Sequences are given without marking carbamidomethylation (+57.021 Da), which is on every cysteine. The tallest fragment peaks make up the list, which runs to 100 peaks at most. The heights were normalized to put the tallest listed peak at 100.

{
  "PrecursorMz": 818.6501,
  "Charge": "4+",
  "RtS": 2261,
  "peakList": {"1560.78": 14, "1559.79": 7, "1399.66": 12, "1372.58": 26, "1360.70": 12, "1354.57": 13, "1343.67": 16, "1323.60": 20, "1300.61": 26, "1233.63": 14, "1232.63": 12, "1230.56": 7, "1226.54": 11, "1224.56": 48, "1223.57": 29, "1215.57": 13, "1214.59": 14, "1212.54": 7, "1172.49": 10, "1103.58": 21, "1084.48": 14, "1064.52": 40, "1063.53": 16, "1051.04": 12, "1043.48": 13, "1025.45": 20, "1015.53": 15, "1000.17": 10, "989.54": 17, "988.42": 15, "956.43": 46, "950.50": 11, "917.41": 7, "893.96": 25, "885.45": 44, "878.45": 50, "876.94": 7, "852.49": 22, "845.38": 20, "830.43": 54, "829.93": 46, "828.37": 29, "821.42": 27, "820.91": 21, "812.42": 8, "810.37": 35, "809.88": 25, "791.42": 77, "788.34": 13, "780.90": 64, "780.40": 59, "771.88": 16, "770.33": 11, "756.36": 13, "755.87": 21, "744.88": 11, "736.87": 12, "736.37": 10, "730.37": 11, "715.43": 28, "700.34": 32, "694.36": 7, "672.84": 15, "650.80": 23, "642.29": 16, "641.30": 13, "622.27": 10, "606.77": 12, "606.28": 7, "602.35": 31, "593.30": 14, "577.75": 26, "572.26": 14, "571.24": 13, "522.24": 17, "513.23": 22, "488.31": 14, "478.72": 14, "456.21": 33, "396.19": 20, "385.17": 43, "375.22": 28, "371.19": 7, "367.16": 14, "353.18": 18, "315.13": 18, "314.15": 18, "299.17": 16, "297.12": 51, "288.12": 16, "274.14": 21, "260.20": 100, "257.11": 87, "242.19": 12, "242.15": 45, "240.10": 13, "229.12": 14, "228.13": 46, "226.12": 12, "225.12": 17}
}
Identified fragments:
260.20: y(2)+
375.22: y(3)+
488.31: y(4)+
602.35: y(5)+
715.43: y(6)+
852.49: y(7)+
989.54: y(8)+
1103.58: y(9)+
1232.63: y(10)+
1360.70: y(11)+
744.88: y(12)++
1559.79: y(13)+
780.40: y(13)++
829.93: y(14)++
893.96: y(15)++
950.50: y(16)++
257.11: b(2)+
385.17: b(3)+
456.21: b(4)+
571.24: b(5)+
828.37: b(7)+
956.43: b(8)+
478.72: b(8)++
1043.48: b(9)+
522.24: b(9)++
1172.49: b(10)+
622.27: b(11)++
1372.58: b(12)+
242.19: y(2)-H2O+
1343.67: y(11)-NH3+
736.37: y(12)-NH3++
771.88: y(13)-NH3++
820.91: y(14)-H2O++
821.42: y(14)-NH3++
885.45: y(15)-NH3++
1399.66: y(24)-H2O++
367.16: b(3)-H2O+
810.37: b(7)-H2O+
1025.45: b(9)-H2O+
513.23: b(9)-H2O++
577.75: b(10)-H2O++
1354.57: b(12)-H2O+
229.12: a(2)+
228.13: int. VQ
242.15: int. LQ
288.12: int. SEA
299.17: int. VQA
315.13: int. QAD
353.18: int. ELQ-H2O
371.19: int. ELQ
736.87: y(12)-NH3++ M+1
780.90: y(13)++ M+1
830.43: y(14)++ M+1
1233.63: y(10)+ M+1
Match: (fo)-EVQADKEQSEAELQVAQQENHHLNLDLK
ID confidence: very likely
Elemental formula: C137H219N41O52
Mass error: -1.2 ppm
Protein: Calcium-binding and coiled-coil domain-containing protein 1 (CALCOCO1, Q9P1Z2)
Residues: 274-301

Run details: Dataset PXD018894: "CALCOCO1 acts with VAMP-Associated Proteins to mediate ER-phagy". Sample source (organism): Homo sapiens. The sample: strain: Flp-In T-REx HEK293; material: cell lysate; genotype: stable expression of EGFP-CALCOCO1; treatment: bait: EGFP-CALCOCO1; extract: GFP immunoprecipitate. Proteolysis: trypsin. Instrument: Q Exactive; fragmentation: HCD.